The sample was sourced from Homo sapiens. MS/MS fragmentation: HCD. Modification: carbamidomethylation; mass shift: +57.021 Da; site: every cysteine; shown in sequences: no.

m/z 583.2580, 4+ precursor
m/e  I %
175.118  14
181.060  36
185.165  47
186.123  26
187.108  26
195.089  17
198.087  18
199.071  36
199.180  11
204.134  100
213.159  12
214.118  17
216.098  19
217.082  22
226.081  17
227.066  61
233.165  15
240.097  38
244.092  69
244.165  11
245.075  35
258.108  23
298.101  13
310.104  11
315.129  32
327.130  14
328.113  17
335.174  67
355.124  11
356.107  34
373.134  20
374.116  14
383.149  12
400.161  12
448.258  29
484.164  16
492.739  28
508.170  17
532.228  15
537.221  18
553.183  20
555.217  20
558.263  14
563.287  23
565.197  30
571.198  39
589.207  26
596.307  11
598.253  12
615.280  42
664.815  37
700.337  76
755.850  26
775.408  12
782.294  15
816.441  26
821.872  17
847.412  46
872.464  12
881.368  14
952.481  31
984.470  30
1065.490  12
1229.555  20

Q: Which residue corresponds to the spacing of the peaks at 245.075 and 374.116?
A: A difference of 129.041 is observed; it matches glutamate (E), residue mass 129.043.

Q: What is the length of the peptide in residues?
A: Residue count: 20.

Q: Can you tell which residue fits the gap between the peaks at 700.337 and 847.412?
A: gap=147.075; residue=phenylalanine (F); residue mass=147.068

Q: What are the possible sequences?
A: EDEQSVDQAVNMHFHDIMGK 0.99

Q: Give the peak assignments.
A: 186.12 (y2-H2O), 187.11 (y2-NH3), 198.09 (internal QS-H2O), 204.13 (y2), 214.12 (internal VN), 216.10 (internal QS), 217.08 (a2), 227.07 (b2-H2O), 240.10 (internal EQ-H2O), 244.09 (internal DQ), 245.08 (b2), 258.11 (internal EQ), 315.13 (internal DQA), 335.17 (y3), 355.12 (internal DEQ-H2O), 356.11 (b3-H2O), 373.13 (internal DEQ), 374.12 (b3), 383.15 (internal NMH), 400.16 (internal FHD), 448.26 (y4), 484.16 (b4-H2O), 492.74 (y8²⁺), 537.22 (internal HFHD), 558.26 (y9²⁺), 563.29 (y5), 571.20 (b5-H2O), 589.21 (b5), 615.28 (y10²⁺), 664.82 (y11²⁺), 700.34 (y6), 755.85 (y13-NH3²⁺), 821.87 (y14²⁺), 847.41 (y7), 984.47 (y8), 1229.56 (y10)

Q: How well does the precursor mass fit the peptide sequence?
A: With a calculated m/z of 583.2599, the error comes to -3.2 ppm.